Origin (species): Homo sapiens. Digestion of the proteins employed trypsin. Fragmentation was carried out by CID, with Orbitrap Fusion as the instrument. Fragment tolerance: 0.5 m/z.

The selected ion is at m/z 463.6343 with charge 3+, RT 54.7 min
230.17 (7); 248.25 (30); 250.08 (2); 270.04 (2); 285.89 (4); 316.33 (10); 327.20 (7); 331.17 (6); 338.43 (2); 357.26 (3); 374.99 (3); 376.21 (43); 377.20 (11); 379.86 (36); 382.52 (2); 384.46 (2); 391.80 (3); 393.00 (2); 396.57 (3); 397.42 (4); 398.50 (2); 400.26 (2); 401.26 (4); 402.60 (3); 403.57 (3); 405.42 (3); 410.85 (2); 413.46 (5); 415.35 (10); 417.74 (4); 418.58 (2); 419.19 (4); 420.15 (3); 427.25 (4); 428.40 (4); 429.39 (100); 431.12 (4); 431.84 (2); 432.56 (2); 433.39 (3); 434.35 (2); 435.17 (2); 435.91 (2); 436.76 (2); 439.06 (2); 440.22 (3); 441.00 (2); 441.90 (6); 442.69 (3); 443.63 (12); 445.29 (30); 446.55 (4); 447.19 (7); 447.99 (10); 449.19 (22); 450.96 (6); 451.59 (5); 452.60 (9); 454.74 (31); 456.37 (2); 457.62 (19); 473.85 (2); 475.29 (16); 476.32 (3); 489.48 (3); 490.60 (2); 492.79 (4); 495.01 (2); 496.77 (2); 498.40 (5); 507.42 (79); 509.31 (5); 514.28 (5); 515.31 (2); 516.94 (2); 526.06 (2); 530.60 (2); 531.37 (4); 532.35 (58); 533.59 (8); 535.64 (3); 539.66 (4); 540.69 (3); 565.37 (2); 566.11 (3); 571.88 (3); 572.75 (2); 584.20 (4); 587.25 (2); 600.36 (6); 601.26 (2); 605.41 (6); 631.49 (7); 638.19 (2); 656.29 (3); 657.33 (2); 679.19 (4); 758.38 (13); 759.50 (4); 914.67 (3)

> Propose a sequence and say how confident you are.
(tmt)-TSLGK(ac)VGVK(tmt)
Probability correct: 0.99

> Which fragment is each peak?
376.21 -> y1, 475.29 -> y2, 532.35 -> y3, 631.49 -> y4, 316.33 -> y4++, 331.17 -> b1, 531.37 -> b3, 758.38 -> b5, 379.86 -> b5++, 429.39 -> b6++, 507.42 -> b8++, 449.19 -> b7-NH3++ or b7-H2O++, 377.20 -> y1 13C, 476.32 -> y2 13C, 759.50 -> b5 13C

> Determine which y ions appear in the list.
y1, y2, y3 and y4.

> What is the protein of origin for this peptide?
Proliferation marker protein Ki-67 (MKI67, P46013), residues 1635 to 1643.